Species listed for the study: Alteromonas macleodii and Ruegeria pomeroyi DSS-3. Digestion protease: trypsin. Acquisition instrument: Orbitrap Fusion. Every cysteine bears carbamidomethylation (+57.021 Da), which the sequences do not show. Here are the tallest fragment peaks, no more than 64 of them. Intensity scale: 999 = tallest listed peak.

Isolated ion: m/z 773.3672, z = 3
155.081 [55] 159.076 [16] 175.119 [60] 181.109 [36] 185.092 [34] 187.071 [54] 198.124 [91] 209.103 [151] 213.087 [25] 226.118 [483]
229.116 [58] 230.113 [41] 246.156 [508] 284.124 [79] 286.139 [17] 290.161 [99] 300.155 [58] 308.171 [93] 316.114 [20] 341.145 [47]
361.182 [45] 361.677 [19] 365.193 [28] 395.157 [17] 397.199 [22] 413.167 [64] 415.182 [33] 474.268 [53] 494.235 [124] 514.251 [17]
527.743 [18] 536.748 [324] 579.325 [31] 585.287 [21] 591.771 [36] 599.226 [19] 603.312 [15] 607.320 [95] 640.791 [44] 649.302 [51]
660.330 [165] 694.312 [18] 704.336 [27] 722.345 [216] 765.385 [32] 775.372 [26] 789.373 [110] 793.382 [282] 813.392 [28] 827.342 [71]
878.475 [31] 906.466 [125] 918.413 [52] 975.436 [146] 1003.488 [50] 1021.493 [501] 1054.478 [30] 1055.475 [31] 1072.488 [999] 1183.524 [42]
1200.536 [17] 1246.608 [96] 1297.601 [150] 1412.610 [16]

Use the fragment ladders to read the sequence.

The precursor at m/z 773.3672, charge 3+, has a neutral mass of 2317.080 Da.

y series | from C-terminus | start H2O + H+ (19.018):
y1 175.119: +156.101 = R
y2 246.156: +71.037 = A
y3 361.182: +115.026 = D
y4 474.268: +113.086 = L/I
y5 603.312: +129.044 = E
y6 660.330: +57.018 = G
y7 789.373: +129.043 = E
y8 918.413: +129.040 = E
y9 975.436: +57.023 = G
y10 1072.488: +97.052 = P
y12 1297.601: +225.113 = a gap that fits P + Q (order open)
From the final y ion to the full peptide (MH+): 1020.49 = residues not identified by this step

b ladder, read from the N-terminal end, beginning with a proton (1.007):
b2 209.103: +208.096 = a gap that fits A + H (order open)
b3 308.171: +99.068 = V
b4 365.193: +57.022 = G
b5 494.235: +129.042 = E
b6 607.320: +113.085 = L/I
b7 722.345: +115.025 = D
b8 793.382: +71.037 = A
b9 906.466: +113.084 = L/I
b10 1021.493: +115.027 = D
b12 1246.608: +225.115 = a gap that fits P + Q (order open)

Reading, N- to C-terminus: <208.096>VGELDALD<225.115>PGEEGELDAR (unresolved stretches are given as masses). Leu and Ile weigh the same, so both are written L.

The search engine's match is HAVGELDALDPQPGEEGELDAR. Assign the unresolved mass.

HA weighs 208.096, for the gap of 208.096.
PQ weighs 225.111, for the gap of 225.115.
Whole peptide: calculated 2317.082 Da, measured 2317.080.

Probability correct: 0.99
What each peak is:
175.119: y1
246.156: y2
361.182: y3
474.268: y4
603.312: y5
660.330: y6
789.373: y7
918.413: y8
975.436: y9
1072.488: y10
536.748: y10²⁺
1297.601: y12
649.302: y12²⁺
209.103: b2
308.171: b3
365.193: b4
494.235: b5
607.320: b6
722.345: b7
361.677: b7²⁺
793.382: b8
397.199: b8²⁺
906.466: b9
1021.493: b10
1246.608: b12
1054.478: y10-H2O
527.743: y10-H2O²⁺
1183.524: y11-NH3
591.771: y11-H2O²⁺
640.791: y12-NH3²⁺
290.161: b3-H2O
704.336: b7-H2O
775.372: b8-H2O
1003.488: b10-H2O
181.109: a2
579.325: a6
765.385: a8
878.475: a9
155.081: PG internal
159.076: GE-CO internal
185.092: DP-CO internal
187.071: GE internal
198.124: PQ-CO internal
213.087: DP internal
226.118: PQ internal
229.116: LD internal
284.124: PGE internal
286.139: VGE internal
300.155: GEL internal
316.114: GEE internal
341.145: DPQ internal
413.167: PGEE internal
415.182: GELD internal
599.226: PGEEGE internal
1055.475: y10-H2O 13C